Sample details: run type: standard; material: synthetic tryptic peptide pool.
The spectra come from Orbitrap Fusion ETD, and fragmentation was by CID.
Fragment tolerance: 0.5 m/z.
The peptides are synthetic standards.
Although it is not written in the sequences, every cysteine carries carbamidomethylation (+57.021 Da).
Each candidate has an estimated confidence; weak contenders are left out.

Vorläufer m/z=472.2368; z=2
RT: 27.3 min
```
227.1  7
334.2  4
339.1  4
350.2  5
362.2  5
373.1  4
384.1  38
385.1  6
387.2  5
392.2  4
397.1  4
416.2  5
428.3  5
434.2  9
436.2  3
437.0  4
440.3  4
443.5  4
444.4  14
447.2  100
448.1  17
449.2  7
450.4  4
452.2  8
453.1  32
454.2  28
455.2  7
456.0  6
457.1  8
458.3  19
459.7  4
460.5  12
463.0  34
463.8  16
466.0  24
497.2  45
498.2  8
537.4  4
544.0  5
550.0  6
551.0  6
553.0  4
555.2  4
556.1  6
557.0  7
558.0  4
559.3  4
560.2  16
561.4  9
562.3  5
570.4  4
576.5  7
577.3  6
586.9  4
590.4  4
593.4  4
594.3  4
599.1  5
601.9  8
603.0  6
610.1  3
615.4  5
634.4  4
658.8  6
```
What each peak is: 350.2 is y3; 384.1 is b3; 385.1 is b3 isotope; 447.2 is y4; 448.1 is y4 isotope; 463.0 is parent-H2O^2+; 497.2 is b4; 498.2 is b4 isotope; 560.2 is y5; 594.3 is b5
Interpretation: YGYLPPPH, 99%
Monoisotopic mass: 942.4600 Da
Matched intensity: 41%
Bond coverage: 3 of 7
Residues the ladder does not order: Y1-Y3, P6-H8